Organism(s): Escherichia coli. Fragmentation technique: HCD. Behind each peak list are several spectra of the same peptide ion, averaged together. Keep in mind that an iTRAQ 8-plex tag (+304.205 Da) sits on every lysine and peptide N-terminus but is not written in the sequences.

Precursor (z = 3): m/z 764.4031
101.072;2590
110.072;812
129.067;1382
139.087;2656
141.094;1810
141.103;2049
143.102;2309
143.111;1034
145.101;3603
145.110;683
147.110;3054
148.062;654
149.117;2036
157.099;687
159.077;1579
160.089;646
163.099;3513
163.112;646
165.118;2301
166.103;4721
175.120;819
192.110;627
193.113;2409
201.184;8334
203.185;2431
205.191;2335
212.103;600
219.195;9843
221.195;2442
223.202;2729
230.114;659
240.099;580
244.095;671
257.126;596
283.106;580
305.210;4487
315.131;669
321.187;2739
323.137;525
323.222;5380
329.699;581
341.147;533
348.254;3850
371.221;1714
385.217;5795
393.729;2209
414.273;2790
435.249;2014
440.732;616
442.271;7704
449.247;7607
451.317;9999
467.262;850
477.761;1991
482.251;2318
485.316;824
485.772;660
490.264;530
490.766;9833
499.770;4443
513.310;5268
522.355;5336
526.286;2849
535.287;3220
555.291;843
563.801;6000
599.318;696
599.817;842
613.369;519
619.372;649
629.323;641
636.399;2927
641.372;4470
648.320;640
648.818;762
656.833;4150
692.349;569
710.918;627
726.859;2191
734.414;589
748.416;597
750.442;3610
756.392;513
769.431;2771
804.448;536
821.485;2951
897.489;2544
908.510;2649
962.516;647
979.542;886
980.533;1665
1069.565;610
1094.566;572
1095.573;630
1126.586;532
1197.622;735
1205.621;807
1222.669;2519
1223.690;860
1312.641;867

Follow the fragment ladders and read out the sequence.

Precursor record: m/z 764.4031 | charge 3+ | neutral mass 2290.187 Da.

y ions read from the C-terminal end; the starting point is water plus a proton (19.018):
y1 451.317: +432.299 = K(+304.21)
y2 522.355: +71.038 = A
y3 636.399: +114.044 = N
y4 750.442: +114.043 = N
y5 821.485: +71.043 = A
y6 908.510: +87.025 = S
y7 979.542: +71.032 = A
y8 1094.566: +115.024 = D
Mass difference, last y ion to MH+: 1196.63 = a gap (residues unknown)

b series | from N-terminus | start H+ (1.007):
b1 442.271: +441.264 = H with the terminal +304.21
b2 513.310: +71.039 = A
b3 641.372: +128.062 = Q
b4 769.431: +128.059 = Q
b5 897.489: +128.058 = Q
b7 1069.565: +172.076 = a gap that fits A + T (order open)
b8 1126.586: +57.021 = G
b9 1197.622: +71.036 = A
b10 1312.641: +115.019 = D

What the steps support is HAQQQ<gap 172.076>GADASANNAK; they leave the rest open.

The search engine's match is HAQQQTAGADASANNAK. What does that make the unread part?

TA weighs 172.085, for the gap of 172.076.
Its calculated mass is 2290.188 Da, and the precursor gives 2290.187.

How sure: 0.99
Assigned peaks: 451.317 -> y1; 522.355 -> y2; 636.399 -> y3; 750.442 -> y4; 821.485 -> y5; 908.510 -> y6; 979.542 -> y7; 1094.566 -> y8; 442.271 -> b1; 513.310 -> b2; 641.372 -> b3; 321.187 -> b3^2+; 769.431 -> b4; 385.217 -> b4^2+; 897.489 -> b5; 449.247 -> b5^2+; 499.770 -> b6^2+; 1069.565 -> b7; 535.287 -> b7^2+; 1126.586 -> b8; 563.801 -> b8^2+; 1197.622 -> b9; 599.318 -> b9^2+; 1312.641 -> b10; 656.833 -> b10^2+; 692.349 -> b11^2+; 619.372 -> y3-NH3; 804.448 -> y5-NH3; 962.516 -> y7-NH3; 1205.621 -> y10-NH3; 440.732 -> b5-NH3^2+; 980.533 -> b6-H2O; 490.766 -> b6-H2O^2+; 526.286 -> b7-H2O^2+; 555.291 -> b8-NH3^2+; 648.320 -> b10-NH3^2+; 726.859 -> b12-H2O^2+; 414.273 -> a1; 485.316 -> a2; 613.369 -> a3; 129.067 -> internal AG; 159.077 -> internal AS; 212.103 -> internal QT-H2O; 230.114 -> internal QT; 244.095 -> internal GAD; 257.126 -> internal QQ; 315.131 -> internal AGAD; 101.072 -> immonium Q; 110.072 -> immonium H; 305.210 -> cleaved tag; 599.817 -> b9^2+ iso1; 648.818 -> b10-NH3^2+ iso1; 1095.573 -> y8 iso1